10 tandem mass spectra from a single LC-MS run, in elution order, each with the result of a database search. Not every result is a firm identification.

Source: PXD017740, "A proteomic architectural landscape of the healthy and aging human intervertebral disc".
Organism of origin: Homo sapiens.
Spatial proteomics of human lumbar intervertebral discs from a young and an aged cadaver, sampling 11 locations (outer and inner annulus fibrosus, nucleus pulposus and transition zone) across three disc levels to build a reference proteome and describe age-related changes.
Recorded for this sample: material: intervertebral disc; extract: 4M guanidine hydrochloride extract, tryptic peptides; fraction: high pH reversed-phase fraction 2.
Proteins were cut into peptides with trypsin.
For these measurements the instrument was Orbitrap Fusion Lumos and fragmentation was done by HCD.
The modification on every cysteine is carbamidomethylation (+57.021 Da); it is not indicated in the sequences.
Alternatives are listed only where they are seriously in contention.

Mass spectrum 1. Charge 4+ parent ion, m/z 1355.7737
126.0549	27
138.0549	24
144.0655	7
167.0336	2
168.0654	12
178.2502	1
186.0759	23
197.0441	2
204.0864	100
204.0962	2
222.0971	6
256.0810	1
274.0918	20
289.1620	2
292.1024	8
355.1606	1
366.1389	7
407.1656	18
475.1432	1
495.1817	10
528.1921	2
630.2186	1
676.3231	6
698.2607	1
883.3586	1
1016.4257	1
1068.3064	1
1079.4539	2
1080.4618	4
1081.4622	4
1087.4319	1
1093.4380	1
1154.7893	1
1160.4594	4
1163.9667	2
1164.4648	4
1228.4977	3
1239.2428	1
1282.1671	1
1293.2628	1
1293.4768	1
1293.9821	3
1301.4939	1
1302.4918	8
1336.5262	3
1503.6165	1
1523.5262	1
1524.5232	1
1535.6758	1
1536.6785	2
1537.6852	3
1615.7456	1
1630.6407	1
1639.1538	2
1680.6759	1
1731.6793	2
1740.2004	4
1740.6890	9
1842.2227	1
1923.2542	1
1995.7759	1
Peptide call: unknown
Neutral mass: 5419.066 Da

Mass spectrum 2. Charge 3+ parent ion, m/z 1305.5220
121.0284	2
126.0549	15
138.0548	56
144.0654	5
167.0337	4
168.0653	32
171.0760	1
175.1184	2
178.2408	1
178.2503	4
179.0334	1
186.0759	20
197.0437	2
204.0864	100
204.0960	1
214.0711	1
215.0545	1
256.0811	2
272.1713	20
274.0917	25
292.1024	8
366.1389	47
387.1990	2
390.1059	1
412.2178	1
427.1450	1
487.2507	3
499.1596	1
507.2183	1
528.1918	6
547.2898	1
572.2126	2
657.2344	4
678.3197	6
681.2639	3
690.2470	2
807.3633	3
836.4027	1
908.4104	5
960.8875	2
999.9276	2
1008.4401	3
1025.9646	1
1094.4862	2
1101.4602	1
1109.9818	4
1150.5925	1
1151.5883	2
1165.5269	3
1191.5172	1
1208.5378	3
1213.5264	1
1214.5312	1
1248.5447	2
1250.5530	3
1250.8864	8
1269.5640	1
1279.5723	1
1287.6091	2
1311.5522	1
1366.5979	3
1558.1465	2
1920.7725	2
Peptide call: VAYSNDSANWTEYQDPR carrying about 1899 Da of N-glycan of unsettled composition
Confidence: 90%
Neutral mass: 3913.544 Da
Ion assignments: y1 = 175.1184, y2 = 272.1713, y3 = 387.1990, y5 = 678.3197, y6 = 807.3633, y7 = 908.4104, y8 = 1094.4862, y9 = 1208.5378, y10 = 1279.5723, y11 = 1366.5979, b11-H2O = 1191.5172, ox HexNAc fragment = 138.0548, ox HexNAc fragment = 144.0654, ox HexNAc-2H2O = 168.0653, ox HexNAc-H2O = 186.0759, ox HexNAc = 204.0864, ox HexHexNAc = 366.1389, ox Hex2HexNAc = 528.1918, Y0²⁺ = 1008.4401, Y1²⁺ = 1109.9818

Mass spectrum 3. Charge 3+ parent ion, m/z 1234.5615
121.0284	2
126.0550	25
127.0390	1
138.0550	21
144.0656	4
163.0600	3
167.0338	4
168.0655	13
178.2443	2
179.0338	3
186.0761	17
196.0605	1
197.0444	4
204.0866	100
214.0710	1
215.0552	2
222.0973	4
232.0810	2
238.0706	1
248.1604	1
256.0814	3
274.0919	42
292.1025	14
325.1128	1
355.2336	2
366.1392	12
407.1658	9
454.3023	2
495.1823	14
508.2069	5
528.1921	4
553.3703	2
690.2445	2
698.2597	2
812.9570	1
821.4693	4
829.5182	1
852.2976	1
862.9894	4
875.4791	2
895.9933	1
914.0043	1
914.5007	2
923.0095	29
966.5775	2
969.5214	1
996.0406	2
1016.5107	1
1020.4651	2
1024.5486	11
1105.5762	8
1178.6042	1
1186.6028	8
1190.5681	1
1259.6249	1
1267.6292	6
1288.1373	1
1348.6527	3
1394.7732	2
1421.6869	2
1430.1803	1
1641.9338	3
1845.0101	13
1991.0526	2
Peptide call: LLQVVYLHSNN[Glycan:HexNAc4Hex5Fuc1NeuAc1]ITK
Confidence: 90%
Error: +0.7 ppm; Neutral mass: 3700.663 Da; Order not shown by the fragments: L1-Q3, Y6-L7, S9-I12, T13-K14
Ion assignments: y2 = 248.1604, b3 = 355.2336, b4 = 454.3023, b5 = 553.3703, b7 = 829.5182, b8 = 966.5775, b12 = 1394.7732, ox HexNAc fragment = 138.0550, ox HexNAc fragment = 144.0656, ox HexNAc-2H2O = 168.0655, ox HexNAc-H2O = 186.0761, ox HexNAc = 204.0866, ox NeuAc-H2O = 274.0919, ox NeuAc = 292.1025, ox HexHexNAc = 366.1392, ox Hex2HexNAc = 528.1921, Y0²⁺ = 821.4693, Y1²⁺ = 923.0095, Y1+Fuc²⁺ = 996.0406, Y2²⁺ = 1024.5486, Y3²⁺ = 1105.5762, Y4²⁺ = 1186.6028, Y5²⁺ = 1267.6292, Y0 = 1641.9338, Y1 = 1845.0101, Y1+Fuc = 1991.0526

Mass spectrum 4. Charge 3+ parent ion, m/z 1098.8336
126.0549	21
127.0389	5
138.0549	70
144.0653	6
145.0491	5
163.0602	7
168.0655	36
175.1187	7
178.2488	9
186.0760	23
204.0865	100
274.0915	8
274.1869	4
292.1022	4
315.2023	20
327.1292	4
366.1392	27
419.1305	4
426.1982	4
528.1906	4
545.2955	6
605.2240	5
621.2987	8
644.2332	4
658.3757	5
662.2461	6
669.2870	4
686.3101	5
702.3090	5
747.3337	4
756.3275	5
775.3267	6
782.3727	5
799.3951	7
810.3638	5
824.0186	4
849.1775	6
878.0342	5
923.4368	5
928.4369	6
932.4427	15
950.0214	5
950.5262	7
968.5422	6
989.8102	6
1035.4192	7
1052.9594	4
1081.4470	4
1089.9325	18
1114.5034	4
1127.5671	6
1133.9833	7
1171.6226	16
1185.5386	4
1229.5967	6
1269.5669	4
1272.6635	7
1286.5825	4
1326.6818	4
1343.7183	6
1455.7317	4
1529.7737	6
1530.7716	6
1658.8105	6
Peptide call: no confident match
Neutral mass: 3293.479 Da

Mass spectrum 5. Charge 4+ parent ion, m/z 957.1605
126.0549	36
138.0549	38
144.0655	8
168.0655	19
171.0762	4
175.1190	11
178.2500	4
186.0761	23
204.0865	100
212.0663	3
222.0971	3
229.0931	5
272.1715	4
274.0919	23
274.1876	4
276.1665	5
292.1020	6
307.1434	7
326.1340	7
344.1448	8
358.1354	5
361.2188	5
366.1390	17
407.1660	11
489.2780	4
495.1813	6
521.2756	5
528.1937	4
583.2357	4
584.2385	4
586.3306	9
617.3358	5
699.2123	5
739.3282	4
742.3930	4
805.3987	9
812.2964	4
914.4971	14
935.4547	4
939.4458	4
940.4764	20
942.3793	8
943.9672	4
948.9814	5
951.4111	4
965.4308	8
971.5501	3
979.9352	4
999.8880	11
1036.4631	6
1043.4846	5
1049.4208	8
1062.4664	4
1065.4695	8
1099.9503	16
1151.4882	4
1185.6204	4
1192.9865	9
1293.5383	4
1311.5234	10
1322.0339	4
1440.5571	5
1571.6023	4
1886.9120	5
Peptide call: unidentified
Neutral mass: 3824.613 Da

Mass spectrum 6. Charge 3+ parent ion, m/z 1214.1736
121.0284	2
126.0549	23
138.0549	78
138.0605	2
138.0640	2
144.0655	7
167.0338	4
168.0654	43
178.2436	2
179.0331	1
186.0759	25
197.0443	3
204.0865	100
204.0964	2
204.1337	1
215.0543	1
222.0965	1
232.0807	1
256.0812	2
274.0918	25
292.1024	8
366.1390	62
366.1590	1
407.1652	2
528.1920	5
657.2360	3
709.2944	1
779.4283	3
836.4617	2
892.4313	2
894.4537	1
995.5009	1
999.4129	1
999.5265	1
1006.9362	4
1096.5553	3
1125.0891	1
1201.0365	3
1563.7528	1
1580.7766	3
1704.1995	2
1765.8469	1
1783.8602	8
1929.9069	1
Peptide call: EAGN[Glycan:HexNAc4Hex5Fuc1NeuAc1]ITTDGYEILGK
Confidence: 90%
Error: -2.5 ppm; Neutral mass: 3639.499 Da; Order not shown by the fragments: E1-I5, G9-L13, G14-K15
Ion assignments: y2 = 204.1337, y7 = 779.4283, y8 = 894.4537, y9 = 995.5009, y10 = 1096.5553, ox HexNAc fragment = 138.0549, ox HexNAc fragment = 144.0655, ox HexNAc-2H2O = 168.0654, ox HexNAc-H2O = 186.0759, ox HexNAc = 204.0865, ox NeuAc-H2O = 274.0918, ox NeuAc = 292.1024, ox HexHexNAc = 366.1390, ox Hex2HexNAc = 528.1920, ox HexHexNAcNeuAc = 657.2360, Y1²⁺ = 892.4313, Y0 = 1580.7766, Y1 = 1783.8602, Y1+Fuc = 1929.9069

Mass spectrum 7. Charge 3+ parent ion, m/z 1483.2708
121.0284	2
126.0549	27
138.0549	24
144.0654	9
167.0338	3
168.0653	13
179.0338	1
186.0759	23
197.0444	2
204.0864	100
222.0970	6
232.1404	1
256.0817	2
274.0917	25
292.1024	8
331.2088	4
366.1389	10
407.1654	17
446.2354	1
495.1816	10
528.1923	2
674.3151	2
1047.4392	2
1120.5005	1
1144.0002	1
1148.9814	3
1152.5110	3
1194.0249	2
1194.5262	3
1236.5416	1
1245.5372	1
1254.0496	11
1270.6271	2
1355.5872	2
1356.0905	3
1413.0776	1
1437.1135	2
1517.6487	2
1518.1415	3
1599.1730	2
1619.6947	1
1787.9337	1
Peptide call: LPHDCFQNATNSFYYDVGR with an N-glycan of about 2143 Da, composition not settled, taking the precursor as the M+1 isotope peak
Confidence: 90%
Neutral mass: 4446.791 Da
Ion assignments: y2 = 232.1404, y3 = 331.2088, y4 = 446.2354, y9 = 1120.5005, y17²⁺ = 1047.4392, ox HexNAc fragment = 138.0549, ox HexNAc fragment = 144.0654, ox HexNAc-2H2O = 168.0653, ox HexNAc-H2O = 186.0759, ox HexNAc = 204.0864, ox HexHexNAc = 366.1389, ox Hex2HexNAc = 528.1923, Y0²⁺ = 1152.5110, Y1²⁺ = 1254.0496, Y2²⁺ = 1355.5872, Y2²⁺ M+1 = 1356.0905

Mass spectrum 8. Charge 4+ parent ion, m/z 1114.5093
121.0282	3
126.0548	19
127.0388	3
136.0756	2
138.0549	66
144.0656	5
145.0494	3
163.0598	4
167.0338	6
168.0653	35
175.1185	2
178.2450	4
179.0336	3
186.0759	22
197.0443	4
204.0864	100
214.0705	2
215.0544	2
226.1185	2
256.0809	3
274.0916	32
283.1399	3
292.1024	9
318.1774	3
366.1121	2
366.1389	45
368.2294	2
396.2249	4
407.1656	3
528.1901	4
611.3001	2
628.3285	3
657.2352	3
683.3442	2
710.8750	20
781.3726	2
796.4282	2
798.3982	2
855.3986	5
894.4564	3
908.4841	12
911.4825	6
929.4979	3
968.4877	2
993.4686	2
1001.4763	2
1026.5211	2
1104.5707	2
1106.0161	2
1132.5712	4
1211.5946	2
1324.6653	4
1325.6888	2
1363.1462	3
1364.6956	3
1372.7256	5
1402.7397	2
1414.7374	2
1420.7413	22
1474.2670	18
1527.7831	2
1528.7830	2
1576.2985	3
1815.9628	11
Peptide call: IADTN[Glycan:HexNAc3Hex5NeuAc1]ITSIPQGLPPSLTELHLDGNK
Confidence: 90%
Error: -6.5 ppm; Neutral mass: 4454.008 Da; Order not shown by the fragments: I1-I6, T7-I9, P10-L13, P14-L17, T18-E19, H21-D23, G24-K26
Ion assignments: y3 = 318.1774, y6 = 683.3442, y7 = 796.4282, y9 = 1026.5211, y13 = 1420.7413, y13²⁺ = 710.8750, y17 = 1815.9628, y17²⁺ = 908.4841, b6 = 628.3285, b9 = 929.4979, y13-H2O = 1402.7397, b6-NH3 = 611.3001, b8-H2O = 798.3982, b9-H2O = 911.4825, ox HexNAc fragment = 138.0549, ox HexNAc fragment = 144.0656, ox HexNAc-2H2O = 168.0653, ox HexNAc-H2O = 186.0759, ox HexNAc = 204.0864, ox NeuAc-H2O = 274.0916, ox NeuAc = 292.1024, ox HexHexNAc = 366.1389, ox Hex2HexNAc = 528.1901, ox HexHexNAcNeuAc = 657.2352, Y0²⁺ = 1372.7256, Y1²⁺ = 1474.2670, int. PQ = 226.1185, int. PQG = 283.1399, int. IPQG = 396.2249

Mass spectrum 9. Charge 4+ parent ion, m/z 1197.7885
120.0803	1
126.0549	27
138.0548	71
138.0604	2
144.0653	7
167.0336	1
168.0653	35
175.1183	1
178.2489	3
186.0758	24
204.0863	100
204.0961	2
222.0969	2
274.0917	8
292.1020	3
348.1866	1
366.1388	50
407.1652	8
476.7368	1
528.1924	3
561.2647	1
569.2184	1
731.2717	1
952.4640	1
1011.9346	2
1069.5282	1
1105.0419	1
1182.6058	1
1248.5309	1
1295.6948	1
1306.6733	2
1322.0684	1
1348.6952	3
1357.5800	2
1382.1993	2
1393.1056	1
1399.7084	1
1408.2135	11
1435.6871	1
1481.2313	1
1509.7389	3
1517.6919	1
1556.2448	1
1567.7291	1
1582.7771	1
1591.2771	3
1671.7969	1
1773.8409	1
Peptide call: AFENVTDLQWLILDHNLLENSK plus an N-glycan near 2175 Da; its composition is open, taking the precursor as the M+1 isotope peak
Confidence: 90%
Neutral mass: 4787.125 Da
Ion assignments: y3 = 348.1866, y9 = 1069.5282, y10 = 1182.6058, y11 = 1295.6948, b5 = 561.2647, ox HexNAc fragment = 138.0548, ox HexNAc fragment = 144.0653, ox HexNAc-2H2O = 168.0653, ox HexNAc-H2O = 186.0758, ox HexNAc = 204.0863, ox HexHexNAc = 366.1388, ox Hex2HexNAc = 528.1924, Y0²⁺ = 1306.6733, Y1²⁺ = 1408.2135, Y1+Fuc²⁺ = 1481.2313, Y2²⁺ = 1509.7389, Y2+Fuc²⁺ = 1582.7771, Y4²⁺ = 1671.7969, imm F = 120.0803

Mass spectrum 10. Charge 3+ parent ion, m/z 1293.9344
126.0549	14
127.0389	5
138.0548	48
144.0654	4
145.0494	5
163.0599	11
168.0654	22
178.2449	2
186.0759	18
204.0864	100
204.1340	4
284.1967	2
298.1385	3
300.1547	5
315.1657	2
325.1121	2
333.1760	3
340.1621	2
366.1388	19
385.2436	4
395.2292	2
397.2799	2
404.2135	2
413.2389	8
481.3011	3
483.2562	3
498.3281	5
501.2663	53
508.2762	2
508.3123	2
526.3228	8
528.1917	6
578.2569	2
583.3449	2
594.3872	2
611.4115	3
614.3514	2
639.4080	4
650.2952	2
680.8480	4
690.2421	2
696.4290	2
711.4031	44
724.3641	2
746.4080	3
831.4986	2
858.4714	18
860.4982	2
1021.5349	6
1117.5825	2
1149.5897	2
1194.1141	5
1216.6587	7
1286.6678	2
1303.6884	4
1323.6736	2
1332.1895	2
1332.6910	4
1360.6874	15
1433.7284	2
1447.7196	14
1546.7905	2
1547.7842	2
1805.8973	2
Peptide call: LEGLLLGYGSN[Glycan:HexNAc2Hex5]VSPNQYFPLPAEGK
Confidence: 90%
Error: -1.5 ppm; Neutral mass: 3878.781 Da; Order not shown by the fragments: L1-G3, Y8-N11, P14-N15, G24-K25
Ion assignments: y2 = 204.1340, y3 = 333.1760, y4 = 404.2135, y5 = 501.2663, y6 = 614.3514, y7 = 711.4031, y8 = 858.4714, y9 = 1021.5349, y10 = 1149.5897, y12 = 1360.6874, y12²⁺ = 680.8480, y13 = 1447.7196, y13²⁺ = 724.3641, y14 = 1546.7905, b3 = 300.1547, b4 = 413.2389, b5 = 526.3228, b6 = 639.4080, b7 = 696.4290, b11 = 1117.5825, b12 = 1216.6587, b13 = 1303.6884, b17 = 1805.8973, y3-H2O = 315.1657, y5-H2O = 483.2562, b4-H2O = 395.2292, b5-H2O = 508.3123, b13-NH3 = 1286.6678, a4 = 385.2436, a5 = 498.3281, a6 = 611.4115, ox HexNAc fragment = 138.0548, ox HexNAc fragment = 144.0654, ox HexNAc-2H2O = 168.0654, ox HexNAc-H2O = 186.0759, ox HexNAc = 204.0864, ox HexHexNAc = 366.1388, ox Hex2HexNAc = 528.1917, Y0²⁺ = 1332.1895, Y1²⁺ = 1433.7284, int. GLL = 284.1967, int. PAE = 298.1385, int. PNQ = 340.1621, int. GLLL = 397.2799, int. PLPAE = 508.2762, int. PNQYF = 650.2952, Y0²⁺ M+1 = 1332.6910, y14 M+1 = 1547.7842